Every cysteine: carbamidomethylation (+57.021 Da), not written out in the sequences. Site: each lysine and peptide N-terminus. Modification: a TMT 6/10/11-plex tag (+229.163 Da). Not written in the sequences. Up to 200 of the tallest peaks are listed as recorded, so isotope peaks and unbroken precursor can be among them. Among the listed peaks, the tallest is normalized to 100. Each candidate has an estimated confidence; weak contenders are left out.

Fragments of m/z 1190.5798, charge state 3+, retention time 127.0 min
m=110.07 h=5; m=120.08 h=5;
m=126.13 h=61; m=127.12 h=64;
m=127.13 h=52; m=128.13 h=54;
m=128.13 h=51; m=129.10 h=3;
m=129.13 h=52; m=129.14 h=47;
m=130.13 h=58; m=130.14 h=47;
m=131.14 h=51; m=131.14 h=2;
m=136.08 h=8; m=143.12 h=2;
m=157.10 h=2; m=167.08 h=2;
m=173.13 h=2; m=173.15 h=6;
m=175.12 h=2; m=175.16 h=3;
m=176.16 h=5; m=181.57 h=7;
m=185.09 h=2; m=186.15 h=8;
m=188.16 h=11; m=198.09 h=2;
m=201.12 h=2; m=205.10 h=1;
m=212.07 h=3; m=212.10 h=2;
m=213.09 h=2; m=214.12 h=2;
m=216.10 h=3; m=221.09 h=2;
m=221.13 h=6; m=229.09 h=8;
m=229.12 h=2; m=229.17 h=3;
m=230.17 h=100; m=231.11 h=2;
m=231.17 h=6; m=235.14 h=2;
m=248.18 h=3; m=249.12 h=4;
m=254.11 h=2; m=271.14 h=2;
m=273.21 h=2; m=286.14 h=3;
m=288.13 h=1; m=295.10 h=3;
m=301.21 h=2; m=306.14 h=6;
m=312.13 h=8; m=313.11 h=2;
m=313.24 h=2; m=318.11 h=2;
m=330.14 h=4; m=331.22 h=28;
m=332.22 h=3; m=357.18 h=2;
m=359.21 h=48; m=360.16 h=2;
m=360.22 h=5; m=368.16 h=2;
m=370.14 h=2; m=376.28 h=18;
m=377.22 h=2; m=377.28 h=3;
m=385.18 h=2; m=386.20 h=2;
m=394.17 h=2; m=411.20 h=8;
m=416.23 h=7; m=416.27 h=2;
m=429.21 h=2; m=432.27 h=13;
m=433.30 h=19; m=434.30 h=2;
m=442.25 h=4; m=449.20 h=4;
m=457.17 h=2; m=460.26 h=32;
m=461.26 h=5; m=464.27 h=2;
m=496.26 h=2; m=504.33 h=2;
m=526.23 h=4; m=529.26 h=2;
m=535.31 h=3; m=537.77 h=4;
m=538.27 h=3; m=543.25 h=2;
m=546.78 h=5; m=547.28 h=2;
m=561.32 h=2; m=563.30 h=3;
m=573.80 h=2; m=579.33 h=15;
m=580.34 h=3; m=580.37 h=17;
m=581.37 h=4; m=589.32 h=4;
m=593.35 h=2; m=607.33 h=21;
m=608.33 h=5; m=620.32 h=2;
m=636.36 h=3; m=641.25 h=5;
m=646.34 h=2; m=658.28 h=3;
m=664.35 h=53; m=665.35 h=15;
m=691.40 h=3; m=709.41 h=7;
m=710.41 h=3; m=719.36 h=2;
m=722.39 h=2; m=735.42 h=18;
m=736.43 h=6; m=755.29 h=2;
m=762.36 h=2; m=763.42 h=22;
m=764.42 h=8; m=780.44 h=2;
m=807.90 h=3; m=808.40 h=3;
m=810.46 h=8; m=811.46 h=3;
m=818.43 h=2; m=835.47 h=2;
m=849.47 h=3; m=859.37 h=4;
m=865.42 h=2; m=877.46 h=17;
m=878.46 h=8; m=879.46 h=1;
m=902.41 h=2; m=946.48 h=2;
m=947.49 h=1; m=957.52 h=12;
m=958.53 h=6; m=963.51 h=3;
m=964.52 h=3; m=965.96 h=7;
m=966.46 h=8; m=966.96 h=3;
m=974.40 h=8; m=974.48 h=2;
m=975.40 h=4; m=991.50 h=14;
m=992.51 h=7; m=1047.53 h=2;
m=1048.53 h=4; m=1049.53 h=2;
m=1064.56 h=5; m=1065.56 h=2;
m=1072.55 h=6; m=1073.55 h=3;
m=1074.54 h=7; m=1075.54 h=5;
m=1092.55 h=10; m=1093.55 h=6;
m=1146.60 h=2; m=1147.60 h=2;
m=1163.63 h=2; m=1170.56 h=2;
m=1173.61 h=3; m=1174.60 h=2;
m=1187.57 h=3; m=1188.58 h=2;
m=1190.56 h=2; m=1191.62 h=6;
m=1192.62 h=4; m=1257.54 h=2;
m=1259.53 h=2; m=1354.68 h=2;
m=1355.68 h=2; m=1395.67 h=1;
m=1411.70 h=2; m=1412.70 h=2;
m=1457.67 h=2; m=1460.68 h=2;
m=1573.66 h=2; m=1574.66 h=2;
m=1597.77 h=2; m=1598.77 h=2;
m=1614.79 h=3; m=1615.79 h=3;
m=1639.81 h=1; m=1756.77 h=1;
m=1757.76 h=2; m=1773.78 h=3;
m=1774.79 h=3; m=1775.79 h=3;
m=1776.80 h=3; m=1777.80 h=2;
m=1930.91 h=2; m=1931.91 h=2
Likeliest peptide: ETFGVNNTVYGIDAMNPSSRDDFTEFGK [very strong, 99%]
PTMs: only the fixed ones
Calculated mass: 3568.7186 Da
Bond coverage: 20 of 27
Neutral mass: 3568.718 Da
Order taken from the database: V9-Y10, I12-D13, A14-N16, P17-R20
Fragment matches: 120.08 immonium F | 126.13 tag reporter | 127.12 tag reporter | 127.13 tag reporter | 128.13 tag reporter | 128.13 tag reporter | 129.10 int GV-CO | 129.13 tag reporter | 129.14 tag reporter | 130.13 tag reporter | 130.14 tag reporter | 131.14 tag reporter | 131.14 tag reporter | 136.08 immonium Y | 157.10 int GV | 167.08 int PS-H2O | 173.13 int TV-CO | 185.09 int PS | 198.09 int NT-H2O | 201.12 int TV | 205.10 int FG | 212.10 int NP | 214.12 int VN | 216.10 int NT | 221.09 int YG | 221.13 int TF-CO | 229.09 int NN | 229.12 int ID | 230.17 tag ion | 231.11 int TF-H2O | 231.17 tag ion M+1 | 249.12 int TF | 271.14 int GVN | 286.14 int GID | 288.13 int TFG-H2O | 306.14 int TFG | 312.13 int NNT-H2O | 318.11 int DAM | 330.14 int NNT | 331.22 a1+ | 332.22 a1+ M+1 | 357.18 int GIDA | 359.21 b1+ | 360.22 b1+ M+1 | 376.28 y1+ | 377.28 y1+ M+1 | 385.18 int GVNN | 416.27 y2-NH3+ | 429.21 int VNNT | 432.27 a2+ | 433.30 y2+ | 434.30 y2+ M+1 | 442.25 b2-H2O+ | 449.20 int YGID | 460.26 b2+ | 461.26 b2+ M+1 | 543.25 int PSSRD | 579.33 a3+ | 580.34 a3+ M+1 | 580.37 y3+ | 581.37 y3+ M+1 | 589.32 b3-H2O+ | 607.33 b3+ | 608.33 b3+ M+1 | 636.36 a4+ | 646.34 b4-H2O+ | 658.28 int PSSRDD | 664.35 b4+ | 665.35 b4+ M+1 | 691.40 y4-H2O+ | 709.41 y4+ | 710.41 y4+ M+1 | 735.42 a5+ | 736.43 a5+ M+1 | 763.42 b5+ | 764.42 b5+ M+1 | 807.90 y12++ | 808.40 y12++ M+1 | 810.46 y5+ | 811.46 y5+ M+1 | 849.47 a6+ | 877.46 b6+ | 878.46 b6+ M+1 | 879.46 b6+ M+2 | 957.52 y6+ | 958.53 y6+ M+1 | 963.51 a7+ | 964.52 a7+ M+1 | 965.96 y15++ | 966.46 y15++ M+1 | 966.96 y15++ M+2 | 974.48 b7-NH3+ | 991.50 b7+ | 992.51 b7+ M+1 | 1064.56 a8+ | 1065.56 a8+ M+1 | 1072.55 y7+ | 1073.55 y7+ M+1 | 1074.54 b8-H2O+ | 1075.54 b8-H2O+ M+1 | 1092.55 b8+ | 1093.55 b8+ M+1 | 1170.56 y8-NH3+ | 1173.61 b9-H2O+ | 1174.60 b9-H2O+ M+1 | 1187.57 y8+ | 1188.58 y8+ M+1 | 1354.68 b10+ | 1355.68 b10+ M+1 | 1411.70 b11+ | 1412.70 b11+ M+1 | 1597.77 y12-NH3+ | 1598.77 y12-NH3+ M+1 | 1614.79 y12+ | 1615.79 y12+ M+1 | 1639.81 b13+ | 1930.91 y15+ | 1931.91 y15+ M+1

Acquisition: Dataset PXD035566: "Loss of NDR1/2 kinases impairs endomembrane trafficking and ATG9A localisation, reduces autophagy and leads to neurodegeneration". Source species: Mus musculus. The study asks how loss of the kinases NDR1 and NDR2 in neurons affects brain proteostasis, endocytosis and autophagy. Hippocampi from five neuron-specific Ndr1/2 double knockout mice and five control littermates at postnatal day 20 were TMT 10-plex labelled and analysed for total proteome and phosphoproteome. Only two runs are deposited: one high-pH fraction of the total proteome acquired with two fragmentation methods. The sample: strain: C57BL/6J background; material: hippocampus; time: postnatal day 20; extract: total proteome (phospho-enrichment flow-through), high-pH reversed-phase fraction; tmt mix: 5 control and 5 Ndr1/2 double knockout hippocampi; fraction: high-pH fraction 4. Digestion enzyme: trypsin. MS instrument: Orbitrap Eclipse | fragmentation: HCD.